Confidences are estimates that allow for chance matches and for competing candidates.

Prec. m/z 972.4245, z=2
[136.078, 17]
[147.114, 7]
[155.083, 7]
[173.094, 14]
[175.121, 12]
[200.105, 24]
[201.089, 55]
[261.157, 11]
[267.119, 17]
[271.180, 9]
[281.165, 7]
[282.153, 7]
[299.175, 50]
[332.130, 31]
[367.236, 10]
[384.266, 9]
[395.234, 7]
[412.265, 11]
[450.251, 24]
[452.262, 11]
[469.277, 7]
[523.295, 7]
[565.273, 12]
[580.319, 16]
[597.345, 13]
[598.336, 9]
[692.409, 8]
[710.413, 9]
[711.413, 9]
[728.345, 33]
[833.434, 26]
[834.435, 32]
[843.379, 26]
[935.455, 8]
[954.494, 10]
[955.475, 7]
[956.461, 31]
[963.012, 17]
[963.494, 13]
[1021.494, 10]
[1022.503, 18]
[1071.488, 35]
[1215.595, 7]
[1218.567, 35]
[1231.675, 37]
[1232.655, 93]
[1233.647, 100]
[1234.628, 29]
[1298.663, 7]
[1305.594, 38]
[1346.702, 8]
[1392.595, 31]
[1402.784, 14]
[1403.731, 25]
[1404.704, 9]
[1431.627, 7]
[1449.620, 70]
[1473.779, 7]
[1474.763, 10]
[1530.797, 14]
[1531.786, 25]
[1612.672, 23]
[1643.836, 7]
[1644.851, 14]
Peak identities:
- 175.121: y1 +R
- 450.251: y3 +FQ
- 565.273: y4 +D
- 728.345: y5 +Y
- 843.379: y6 +D
- 956.461: y7 +L
- 1071.488: y8 +D
- 1218.567: y9 +F
- 1305.594: y10 +S
- 1392.595: y11 +S
- 1449.620: y12 +G
- 201.089: b2 +AE
- 332.130: b3 +M
- 1431.627: y12-H2O
- 173.094: a2
- 136.078: imm. Y
Top hit: AEMYGSSFDLDYDFQR (0.99)
PTMs: none; Theoretical neutral mass: 1942.8043 Da; Precursor error: +15.5 ppm; Explained intensity: 36%; Bond coverage: 13 of 15; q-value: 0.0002; From protein: Isoform C1 of Heterogeneous nuclear ribonucleoproteins C1/C2 (HNRNPC, P07910-2); Protein positions: 102-117; Termini: one end was not made by the enzyme

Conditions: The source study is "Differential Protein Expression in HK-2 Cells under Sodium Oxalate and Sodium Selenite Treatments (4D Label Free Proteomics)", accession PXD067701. Species sampled: Homo sapiens. Conditions of this sample: strain: HK-2; material: cells. Proteins were proteolysed with trypsin. Precursors were fragmented using HCD; instrument: Q Exactive.